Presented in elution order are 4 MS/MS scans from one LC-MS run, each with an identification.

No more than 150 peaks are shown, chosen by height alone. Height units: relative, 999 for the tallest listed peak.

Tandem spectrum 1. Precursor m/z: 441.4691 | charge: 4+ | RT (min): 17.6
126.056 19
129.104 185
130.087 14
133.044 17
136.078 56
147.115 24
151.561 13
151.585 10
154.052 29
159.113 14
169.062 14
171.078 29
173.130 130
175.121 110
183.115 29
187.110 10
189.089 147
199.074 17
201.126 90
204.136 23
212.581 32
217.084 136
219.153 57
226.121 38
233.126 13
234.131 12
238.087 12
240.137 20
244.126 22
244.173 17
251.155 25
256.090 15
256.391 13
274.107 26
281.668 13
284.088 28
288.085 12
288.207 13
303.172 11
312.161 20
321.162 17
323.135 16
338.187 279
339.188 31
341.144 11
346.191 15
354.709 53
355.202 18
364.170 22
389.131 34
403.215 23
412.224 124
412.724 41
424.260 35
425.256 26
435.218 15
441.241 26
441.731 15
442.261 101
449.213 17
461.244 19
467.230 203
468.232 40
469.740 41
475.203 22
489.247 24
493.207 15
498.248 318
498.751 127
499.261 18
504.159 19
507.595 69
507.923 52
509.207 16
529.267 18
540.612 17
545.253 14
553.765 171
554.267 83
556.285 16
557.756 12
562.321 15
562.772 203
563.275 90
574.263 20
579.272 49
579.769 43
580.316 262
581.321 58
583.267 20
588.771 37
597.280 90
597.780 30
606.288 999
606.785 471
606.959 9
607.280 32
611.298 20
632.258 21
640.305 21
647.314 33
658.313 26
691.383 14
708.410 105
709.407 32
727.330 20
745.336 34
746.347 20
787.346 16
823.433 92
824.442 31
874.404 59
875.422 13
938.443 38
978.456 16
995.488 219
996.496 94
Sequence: IHTGEKPYAC(cam)LEC(cam)GK
Conf.: high, 90%
Modified residues: carbamidomethylation on C10 and carbamidomethylation on C13; Calculated monoisotopic mass: 1761.8178 Da; From protein: Zinc finger protein 787 (ZNF787, Q6DD87)
What each peak is:
y1: 147.115
y2: 204.136
y3: 364.170
y4: 493.207
y5: 606.288
b2: 251.155
b9^2: 499.261
b10^2: 579.272
b12^3: 467.230
y1-H2O: 129.104
y1-NH3: 130.087
y2-NH3: 187.110
y4-H2O: 475.203
EKP internal: 355.202
GEKP internal: 412.224
immonium C(cam): 133.044
immonium Y: 136.078
b10^2 isotope: 579.769

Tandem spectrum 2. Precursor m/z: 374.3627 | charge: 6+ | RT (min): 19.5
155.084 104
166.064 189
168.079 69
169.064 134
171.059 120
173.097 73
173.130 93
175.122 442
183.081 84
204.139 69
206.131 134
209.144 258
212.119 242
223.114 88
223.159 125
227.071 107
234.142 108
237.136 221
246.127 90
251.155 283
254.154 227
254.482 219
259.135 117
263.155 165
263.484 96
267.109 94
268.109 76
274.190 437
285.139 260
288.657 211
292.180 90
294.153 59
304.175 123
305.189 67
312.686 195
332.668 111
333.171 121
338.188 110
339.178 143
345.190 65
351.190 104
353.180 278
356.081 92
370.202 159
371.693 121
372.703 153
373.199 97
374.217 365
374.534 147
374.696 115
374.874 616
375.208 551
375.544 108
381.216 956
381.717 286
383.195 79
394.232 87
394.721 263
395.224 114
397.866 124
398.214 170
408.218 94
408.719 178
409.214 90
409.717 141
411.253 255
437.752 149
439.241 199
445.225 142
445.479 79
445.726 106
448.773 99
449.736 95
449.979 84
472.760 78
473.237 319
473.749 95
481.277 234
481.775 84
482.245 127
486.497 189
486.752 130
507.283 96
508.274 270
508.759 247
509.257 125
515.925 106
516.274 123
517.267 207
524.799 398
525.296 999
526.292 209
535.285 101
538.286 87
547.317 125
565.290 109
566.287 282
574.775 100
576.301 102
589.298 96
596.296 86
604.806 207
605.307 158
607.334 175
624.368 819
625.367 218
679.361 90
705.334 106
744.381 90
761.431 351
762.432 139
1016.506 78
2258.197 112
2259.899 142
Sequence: QGIFHIHEAC(cam)SSIHVNHVR
Conf.: very high, 99%
Modified residues: carbamidomethylation on C10; Calculated monoisotopic mass: 2240.1021 Da; From protein: Isoform 4 of Acyl-coenzyme A thioesterase 9, mitochondrial (ACOT9, Q9Y305-4)
What each peak is:
y1: 175.122
y2: 274.190
y3: 411.253
y3^2: 206.131
y4: 525.296
y4^2: 263.155
y5: 624.368
y5^2: 312.686
y6: 761.431
y6^2: 381.216
y6^3: 254.482
y7^2: 437.752
y7^3: 292.180
y8^2: 481.277
y9^2: 524.799
y10^2: 604.806
y13^3: 515.925
b9^2: 517.267
b9^3: 345.190
y3-NH3: 394.232
y4-H2O: 507.283
y4-NH3: 508.274
y5-NH3: 607.334
y5-NH3^2: 304.175
y6-NH3^2: 372.703
y8-NH3^2: 472.760
y9-NH3^2: 516.274
y10-NH3^2: 596.296
b2-H2O: 168.079
b2-NH3: 169.064
b5-H2O: 565.290
b5-NH3: 566.287
b6-NH3: 679.361
b7-H2O^2: 408.218
b7-NH3^2: 408.719
b8-NH3^2: 473.237
b9-NH3: 1016.506
b9-NH3^2: 508.759
HV-CO internal: 209.144
HI-CO internal: 223.159
HV internal: 237.136
HI internal: 251.155
FH internal: 285.139
SIH internal: 338.188
FHIH internal: 535.285
y6^2 isotope: 381.717
y8^2 isotope: 481.775
b9-NH3^2 isotope: 509.257
y10^2 isotope: 605.307
y5 isotope: 625.367
y6 isotope: 762.432

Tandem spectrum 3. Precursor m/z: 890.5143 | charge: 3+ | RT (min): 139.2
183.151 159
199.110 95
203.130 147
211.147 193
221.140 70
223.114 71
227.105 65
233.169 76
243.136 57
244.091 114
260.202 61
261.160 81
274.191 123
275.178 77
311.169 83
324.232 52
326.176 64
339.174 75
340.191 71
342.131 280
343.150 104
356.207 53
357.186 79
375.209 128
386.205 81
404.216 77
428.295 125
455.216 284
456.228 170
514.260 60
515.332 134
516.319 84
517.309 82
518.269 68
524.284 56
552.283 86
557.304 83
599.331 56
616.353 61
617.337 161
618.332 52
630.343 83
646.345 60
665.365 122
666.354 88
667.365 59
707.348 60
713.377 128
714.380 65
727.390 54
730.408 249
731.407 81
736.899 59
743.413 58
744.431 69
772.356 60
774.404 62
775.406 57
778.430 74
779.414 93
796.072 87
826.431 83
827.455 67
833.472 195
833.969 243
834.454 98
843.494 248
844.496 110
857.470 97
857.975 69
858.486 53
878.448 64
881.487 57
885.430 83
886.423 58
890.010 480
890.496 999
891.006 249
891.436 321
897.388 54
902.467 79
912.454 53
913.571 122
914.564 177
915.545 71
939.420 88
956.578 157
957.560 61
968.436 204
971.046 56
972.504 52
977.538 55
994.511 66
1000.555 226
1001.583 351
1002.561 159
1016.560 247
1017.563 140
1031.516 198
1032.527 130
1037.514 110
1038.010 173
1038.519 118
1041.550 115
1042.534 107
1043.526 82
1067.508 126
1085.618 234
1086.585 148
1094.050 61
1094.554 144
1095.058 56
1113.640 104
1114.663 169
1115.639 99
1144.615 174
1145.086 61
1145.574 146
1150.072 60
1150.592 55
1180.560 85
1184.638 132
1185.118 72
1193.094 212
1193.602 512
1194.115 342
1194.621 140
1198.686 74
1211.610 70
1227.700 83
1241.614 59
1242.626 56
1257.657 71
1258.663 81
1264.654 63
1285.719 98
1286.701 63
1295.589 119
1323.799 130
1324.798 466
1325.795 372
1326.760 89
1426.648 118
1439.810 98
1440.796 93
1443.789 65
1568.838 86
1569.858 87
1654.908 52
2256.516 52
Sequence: TKQPHDPLVPLSASIELILVEDVR
Conf.: high, 90%
Modified residues: none; Calculated monoisotopic mass: 2668.4800 Da; From protein: Nuclear pore membrane glycoprotein 210 (NUP210, Q8TEM1)
What each peak is:
y2: 274.191
y5: 617.337
y6: 730.408
y7: 843.494
y8: 956.578
y9: 1085.618
y10: 1198.686
y11: 1285.719
y13: 1443.789
b6: 707.348
b9: 1016.560
b10^2: 557.304
b16^2: 857.470
y6-NH3: 713.377
b14-H2O^2: 727.390
prec^3: 890.496
y6-NH3 isotope: 714.380
y6 isotope: 731.407
y7 isotope: 844.496
b16^2 isotope: 857.975
b9 isotope: 1017.563

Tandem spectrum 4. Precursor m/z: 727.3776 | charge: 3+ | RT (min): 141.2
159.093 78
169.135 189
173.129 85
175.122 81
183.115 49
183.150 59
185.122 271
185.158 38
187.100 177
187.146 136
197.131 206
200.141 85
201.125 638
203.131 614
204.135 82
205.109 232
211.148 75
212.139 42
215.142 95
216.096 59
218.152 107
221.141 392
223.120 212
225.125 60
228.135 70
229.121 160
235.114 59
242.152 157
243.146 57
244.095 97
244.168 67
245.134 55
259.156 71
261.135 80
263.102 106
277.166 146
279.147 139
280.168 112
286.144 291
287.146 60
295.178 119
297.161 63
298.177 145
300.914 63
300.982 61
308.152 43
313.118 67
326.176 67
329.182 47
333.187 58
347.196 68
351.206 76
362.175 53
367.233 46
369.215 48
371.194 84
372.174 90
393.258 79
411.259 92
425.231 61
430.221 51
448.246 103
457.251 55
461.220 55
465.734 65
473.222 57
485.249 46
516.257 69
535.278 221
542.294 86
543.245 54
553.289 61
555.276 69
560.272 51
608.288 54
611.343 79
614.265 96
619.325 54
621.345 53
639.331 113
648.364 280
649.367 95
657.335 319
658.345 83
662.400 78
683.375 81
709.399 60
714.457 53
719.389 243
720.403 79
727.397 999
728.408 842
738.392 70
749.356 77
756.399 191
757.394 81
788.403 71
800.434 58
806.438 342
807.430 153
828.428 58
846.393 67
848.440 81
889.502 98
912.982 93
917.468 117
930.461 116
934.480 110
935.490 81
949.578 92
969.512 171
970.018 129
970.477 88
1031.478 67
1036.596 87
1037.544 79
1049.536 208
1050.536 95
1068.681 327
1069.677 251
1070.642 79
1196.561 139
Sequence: DIPVTIMDVFDQSALSTEAK
Conf.: high, 95%
Modified residues: none; Calculated monoisotopic mass: 2179.0719 Da; From protein: Maspardin (SPG21, Q9NZD8)
What each peak is:
y2: 218.152
y3: 347.196
y4: 448.246
y5: 535.278
y6: 648.364
y7: 719.389
y8: 806.438
y9: 934.480
y10: 1049.536
b2: 229.121
b3: 326.176
y2-H2O: 200.141
y3-H2O: 329.182
y7-H2O^2: 351.206
y9-NH3: 917.468
y10-H2O^2: 516.257
y12-H2O^2: 639.331
a2: 201.125
a3: 298.177
DVF internal: 362.175
PVTIMD internal: 657.335
y6 isotope: 649.367
PVTIMD internal isotope: 658.345
y9 isotope: 935.490
y10 isotope: 1050.536

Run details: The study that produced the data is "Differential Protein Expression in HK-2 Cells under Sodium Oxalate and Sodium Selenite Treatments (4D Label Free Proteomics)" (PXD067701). Source species: Homo sapiens. The sample: strain: HK-2; material: cells; treatment: sodium oxalate. Protease used: trypsin. Instrument = Q Exactive; fragmentation = HCD.